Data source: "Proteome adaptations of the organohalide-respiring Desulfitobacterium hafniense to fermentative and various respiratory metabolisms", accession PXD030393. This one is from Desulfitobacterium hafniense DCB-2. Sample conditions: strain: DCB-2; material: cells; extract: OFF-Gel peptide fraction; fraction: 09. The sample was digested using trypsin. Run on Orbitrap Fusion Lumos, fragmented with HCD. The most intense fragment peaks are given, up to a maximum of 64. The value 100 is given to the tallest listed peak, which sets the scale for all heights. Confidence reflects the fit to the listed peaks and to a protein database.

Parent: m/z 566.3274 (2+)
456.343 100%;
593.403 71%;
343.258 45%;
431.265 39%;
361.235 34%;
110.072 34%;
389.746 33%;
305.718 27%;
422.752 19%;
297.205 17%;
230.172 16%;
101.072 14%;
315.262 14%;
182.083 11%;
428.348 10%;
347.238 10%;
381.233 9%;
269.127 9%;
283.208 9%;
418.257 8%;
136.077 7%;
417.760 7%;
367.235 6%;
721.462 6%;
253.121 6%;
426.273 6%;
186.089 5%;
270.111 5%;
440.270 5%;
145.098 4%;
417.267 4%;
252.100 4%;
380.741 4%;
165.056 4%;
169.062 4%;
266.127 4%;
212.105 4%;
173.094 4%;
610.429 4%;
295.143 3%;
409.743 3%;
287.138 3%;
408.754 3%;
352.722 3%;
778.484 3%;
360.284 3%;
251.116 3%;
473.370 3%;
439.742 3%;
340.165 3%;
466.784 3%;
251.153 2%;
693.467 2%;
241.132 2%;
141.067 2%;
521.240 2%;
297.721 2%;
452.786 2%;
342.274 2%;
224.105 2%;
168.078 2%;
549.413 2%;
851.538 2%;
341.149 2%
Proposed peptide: [+229.1629]-LLHQGTAY (confident)
Modifications: a TMT 6/10/11-plex tag on the N-terminus | Monoisotopic mass: 1130.6287 Da | Error: +10.2 ppm | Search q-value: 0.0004 | From protein: Metallophosphoesterase (Dhaf_3102, B8G064) | Location: 185-192 | Termini: one end was not made by the enzyme | Stretches of unproven order: none
Ions assigned:
* 182.083 = y(1)
* 253.121 = y(2)
* 343.258 = b(1)
* 456.343 = b(2)
* 593.403 = b(3)
* 721.462 = b(4)
* 361.235 = b(4)(2+)
* 778.484 = b(5)
* 389.746 = b(5)(2+)
* 440.270 = b(6)(2+)
* 521.240 = y(5)-H2O
* 352.722 = b(4)-NH3(2+)
* 380.741 = b(5)-H2O(2+)
* 381.233 = b(5)-NH3(2+)
* 431.265 = b(6)-H2O(2+)
* 466.784 = b(7)-H2O(2+)
* 315.262 = a(1)
* 428.348 = a(2)
* 693.467 = a(4)
* 145.098 = TA-CO internal
* 173.094 = TA internal
* 186.089 = QG internal
* 251.153 = LH internal
* 266.127 = HQ internal
* 269.127 = QGT-H2O internal
* 287.138 = QGT internal
* 101.072 = Q immonium
* 110.072 = H immonium
* 136.077 = Y immonium
* 230.172 = whole tag